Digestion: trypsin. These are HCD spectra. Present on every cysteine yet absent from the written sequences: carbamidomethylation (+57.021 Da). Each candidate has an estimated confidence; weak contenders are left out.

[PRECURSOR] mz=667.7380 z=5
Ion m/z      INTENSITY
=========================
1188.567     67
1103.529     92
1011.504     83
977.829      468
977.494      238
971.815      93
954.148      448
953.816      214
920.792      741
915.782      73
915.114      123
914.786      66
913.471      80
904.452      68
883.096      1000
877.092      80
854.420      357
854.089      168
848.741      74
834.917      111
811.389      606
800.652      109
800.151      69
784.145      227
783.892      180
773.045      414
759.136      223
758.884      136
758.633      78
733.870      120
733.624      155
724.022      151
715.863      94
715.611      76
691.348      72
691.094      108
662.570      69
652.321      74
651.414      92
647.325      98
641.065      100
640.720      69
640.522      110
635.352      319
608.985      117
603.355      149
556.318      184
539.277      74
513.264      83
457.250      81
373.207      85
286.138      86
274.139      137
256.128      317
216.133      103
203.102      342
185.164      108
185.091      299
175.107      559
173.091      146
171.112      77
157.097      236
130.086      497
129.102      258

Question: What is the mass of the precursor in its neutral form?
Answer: Using (m/z − 1.00728) × 5, the mass is 3333.654 Da.

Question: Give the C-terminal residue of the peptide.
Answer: Residue: arginine (R).

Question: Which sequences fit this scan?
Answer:
  TTTTAVISKDFTEDRIWLNGREEDVGQPR, probability 0.99

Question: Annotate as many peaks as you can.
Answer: 457.25 = y4+; 556.32 = y5+; 834.92 = y14++; 608.99 = y15+++; 647.33 = y16+++; 724.02 = y18+++; 773.05 = y19+++; 811.39 = y20+++; 854.09 = y21+++; 883.10 = y22+++; 920.79 = y23+++; 953.82 = y24+++; 977.49 = y25+++; 203.10 = b2+; 904.45 = y15-NH3++; 185.09 = b2-H2O+; 286.14 = b3-H2O+; 175.11 = a2+; 129.10 = internal VG-CO; 157.10 = internal VG; 171.11 = internal AV; 173.09 = internal TA; 216.13 = internal SK; 256.13 = internal TTA-H2O; 274.14 = internal TTA; 373.21 = internal TTAV; 854.42 = y21+++ iso1; 954.15 = y24+++ iso1; 977.83 = y25+++ iso1

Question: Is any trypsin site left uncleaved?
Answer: The number of missed sites is 3: after K9, R15 and R21.

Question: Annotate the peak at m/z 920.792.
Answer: m/z 920.792: y23+++, the last 23 residues (ISKDFTEDRIWLNGREEDVGQPR), charge 3+.

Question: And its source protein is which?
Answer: Diphosphomevalonate decarboxylase (MVD, P53602), residues 50 to 78.